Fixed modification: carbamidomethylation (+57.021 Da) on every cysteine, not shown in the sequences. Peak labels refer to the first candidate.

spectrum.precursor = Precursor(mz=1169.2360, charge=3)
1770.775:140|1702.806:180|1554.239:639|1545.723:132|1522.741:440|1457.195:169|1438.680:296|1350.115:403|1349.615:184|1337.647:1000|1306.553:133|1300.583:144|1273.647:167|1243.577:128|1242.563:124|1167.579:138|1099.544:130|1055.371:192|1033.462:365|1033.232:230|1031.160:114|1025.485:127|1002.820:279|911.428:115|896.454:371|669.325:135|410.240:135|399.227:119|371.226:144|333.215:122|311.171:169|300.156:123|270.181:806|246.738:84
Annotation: 333.215 y3 +SVK, 896.454 y8, 1025.485 y9 +E, 1337.647 y12 +PSQ, 669.325 y12^2, 1438.680 y13 +T, 1702.806 y15 +TY, 1099.544 y20^2, 1242.563 y23^2 +NGD, 1349.615 y25^2 +VD, 1554.239 y29^2, 270.181 b3 +GLV, 399.227 b4 +E, 1273.647 y12-CH4SO, 1545.723 y29-NH3^2, 371.226 a4, 311.171 PVN internal, 410.240 PVNV internal, 1350.115 y25^2 iso1
Assignment: GLVEPVNVVDNGDGTHTVTYTPSQEGPYM[+15.9949]VSVK, strong, 90%
Calculated monoisotopic mass: 3504.6719 Da | Mass error: +4.1 ppm | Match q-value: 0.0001 | From protein: Filamin-B (FLNB, O75369) | Residues the ladder does not order: G1-V3, P5-V8, V9-D10, N11-D13, G14-V18, T19-Y20, P22-Q24, G26-V30, S31-K33

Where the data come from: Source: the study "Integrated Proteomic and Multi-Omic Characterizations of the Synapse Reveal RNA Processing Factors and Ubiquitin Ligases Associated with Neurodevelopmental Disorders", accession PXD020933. The study covers Homo sapiens and Mus musculus. Experimental condition: strain: hiPSC-derived induced neurons; material: induced neurons; time: 3 weeks; extract: postsynaptic density fraction. Cleavage enzyme: trypsin. Fragment spectra were generated by HCD and measured on Q Exactive.